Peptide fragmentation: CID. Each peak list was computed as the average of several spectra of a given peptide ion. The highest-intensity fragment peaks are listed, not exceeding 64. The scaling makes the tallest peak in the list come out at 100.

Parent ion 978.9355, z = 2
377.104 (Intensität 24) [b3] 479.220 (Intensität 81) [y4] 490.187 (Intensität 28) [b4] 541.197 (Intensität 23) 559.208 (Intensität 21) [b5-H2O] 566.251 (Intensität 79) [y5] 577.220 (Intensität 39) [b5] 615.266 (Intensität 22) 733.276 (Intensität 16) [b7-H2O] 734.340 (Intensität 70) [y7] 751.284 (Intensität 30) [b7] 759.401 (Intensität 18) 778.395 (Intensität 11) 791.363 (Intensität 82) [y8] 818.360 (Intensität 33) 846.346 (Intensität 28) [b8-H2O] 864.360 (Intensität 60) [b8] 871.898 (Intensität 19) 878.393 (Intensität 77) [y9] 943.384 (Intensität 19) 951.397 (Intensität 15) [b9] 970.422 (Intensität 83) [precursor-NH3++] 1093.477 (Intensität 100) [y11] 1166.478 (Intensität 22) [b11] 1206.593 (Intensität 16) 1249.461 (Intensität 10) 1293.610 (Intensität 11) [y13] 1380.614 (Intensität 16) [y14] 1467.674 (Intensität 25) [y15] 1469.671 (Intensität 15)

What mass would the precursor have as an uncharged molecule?
(m/z − 1.00728) × 2 = 1955.856 Da.

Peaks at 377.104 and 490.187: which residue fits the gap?
Taking the difference yields 113.083, in agreement with leucine or isoleucine (L/I), residue mass 113.084.

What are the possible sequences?
ESC[+57.0215]ISSSLSQSGPASAC[+57.0215]TK 98%

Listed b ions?
b3, b4, b5, b7, b8, b9 and b11.